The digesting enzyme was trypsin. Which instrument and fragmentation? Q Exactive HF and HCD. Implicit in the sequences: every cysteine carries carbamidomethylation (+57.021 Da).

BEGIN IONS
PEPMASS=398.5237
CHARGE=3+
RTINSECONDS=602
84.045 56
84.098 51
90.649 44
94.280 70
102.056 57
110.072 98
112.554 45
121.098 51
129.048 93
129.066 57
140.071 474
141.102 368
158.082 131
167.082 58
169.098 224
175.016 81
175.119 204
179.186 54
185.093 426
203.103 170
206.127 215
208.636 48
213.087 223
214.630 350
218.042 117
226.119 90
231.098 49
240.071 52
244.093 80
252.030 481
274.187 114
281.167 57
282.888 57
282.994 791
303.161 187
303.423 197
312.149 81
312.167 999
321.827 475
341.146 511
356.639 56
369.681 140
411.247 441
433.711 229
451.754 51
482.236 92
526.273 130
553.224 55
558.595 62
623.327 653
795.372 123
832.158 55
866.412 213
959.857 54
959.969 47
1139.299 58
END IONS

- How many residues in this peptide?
  11 residues in total.

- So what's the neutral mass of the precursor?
  From (m/z − 1.00728) × 3 we get 1192.549 Da.

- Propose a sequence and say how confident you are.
  ETPAGDPDHVR
Confidence: 99%

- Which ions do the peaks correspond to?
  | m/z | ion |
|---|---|
| 175.119 | y1 |
| 274.187 | y2 |
| 411.247 | y3 |
| 206.127 | y3²⁺ |
| 526.273 | y4 |
| 623.327 | y5 |
| 312.167 | y5²⁺ |
| 369.681 | y6²⁺ |
| 795.372 | y7 |
| 866.412 | y8 |
| 433.711 | y8²⁺ |
| 482.236 | y9²⁺ |
| 321.827 | y9³⁺ |
| 231.098 | b2 |
| 303.161 | y5-H2O²⁺ |
| 213.087 | b2-H2O |
| 553.224 | b6-H2O |
| 102.056 | a1 |
| 203.103 | a2 |
| 129.066 | internal AG |
| 141.102 | internal PA-CO |
| 169.098 | internal PA |
| 226.119 | internal PAG |
| 244.093 | internal AGD |
| 341.146 | internal PAGD |
| 84.045 | Imm-E-H2O |
| 110.072 | Imm-H |